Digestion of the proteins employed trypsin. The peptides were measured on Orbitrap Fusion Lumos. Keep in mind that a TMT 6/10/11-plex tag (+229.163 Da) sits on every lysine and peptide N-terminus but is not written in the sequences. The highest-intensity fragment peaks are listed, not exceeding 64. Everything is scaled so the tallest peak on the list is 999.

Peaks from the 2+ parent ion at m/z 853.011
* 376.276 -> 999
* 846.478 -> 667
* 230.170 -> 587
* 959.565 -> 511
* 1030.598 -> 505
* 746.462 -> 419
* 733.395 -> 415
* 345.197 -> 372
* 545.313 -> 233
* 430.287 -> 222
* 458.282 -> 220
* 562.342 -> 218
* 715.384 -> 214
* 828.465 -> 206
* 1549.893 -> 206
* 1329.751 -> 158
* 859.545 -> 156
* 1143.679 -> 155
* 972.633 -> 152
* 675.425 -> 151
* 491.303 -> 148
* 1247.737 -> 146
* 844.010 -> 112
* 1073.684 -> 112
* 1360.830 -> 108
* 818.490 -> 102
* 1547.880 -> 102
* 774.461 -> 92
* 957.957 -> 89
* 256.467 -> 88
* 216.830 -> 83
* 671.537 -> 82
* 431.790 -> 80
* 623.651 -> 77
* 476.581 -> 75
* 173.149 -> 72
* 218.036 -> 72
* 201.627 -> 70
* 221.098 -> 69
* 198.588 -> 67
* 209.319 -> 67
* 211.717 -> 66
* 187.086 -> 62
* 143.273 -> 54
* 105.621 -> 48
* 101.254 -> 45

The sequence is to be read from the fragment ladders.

The precursor has m/z 853.011 and charge 2+, which gives a neutral mass of 1704.007 Da.

y series, read from the C-terminus, beginning at water plus a proton (19.018):
y1 376.276: +357.258 = K(+229.16)
y2 491.303: +115.027 = D
y3 562.342: +71.039 = A
y4 675.425: +113.083 = L/I
y5 746.462: +71.037 = A
y6 859.545: +113.083 = L/I
y7 972.633: +113.088 = L/I
y8 1073.684: +101.051 = T
y10 1247.737: +174.053 = possibly A + C, or S + S (order not shown)
y11 1360.830: +113.093 = L/I
MH+ - last y ion: 344.18 = D with the terminal +229.16

The b ladder begins at 1.007 (a proton) and is read from the N-terminus:
b1 345.197: +344.190 = D with the terminal +229.16
b2 458.282: +113.085 = L/I
b3 545.313: +87.031 = S
b5 733.395: +188.082 = possibly S + T (order not shown)
b6 846.478: +113.083 = L/I
b7 959.565: +113.087 = L/I
b8 1030.598: +71.033 = A
b9 1143.679: +113.081 = L/I
b? 1329.751: +186.072 = possibly W, or A + D, or E + G (order not shown)
Remaining mass between the last b ion and MH+ - H2O: 357.25 = K(+229.16)

From b 545.313, y 1073.684 and the neutral mass: 87.02 = S

Peptide matched to the spectrum: DISSTLIALADK, computed mass 1704.007 Da. The ladders do not distinguish L from I.

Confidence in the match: 0.99
Assigned peaks: y1+ 376.28, y2+ 491.30, y3+ 562.34, y4+ 675.43, y5+ 746.46, y6+ 859.55, y7+ 972.63, y8+ 1073.68, y10+ 1247.74, y11+ 1360.83, b1+ 345.20, b2+ 458.28, b3+ 545.31, b5+ 733.40, b6+ 846.48, b7+ 959.57, b8+ 1030.60, b9+ 1143.68, b11+ 1329.75, b5-H2O+ 715.38, b6-H2O+ 828.47, a2+ 430.29, precursor-H2O++ 844.01, cleaved tag 230.17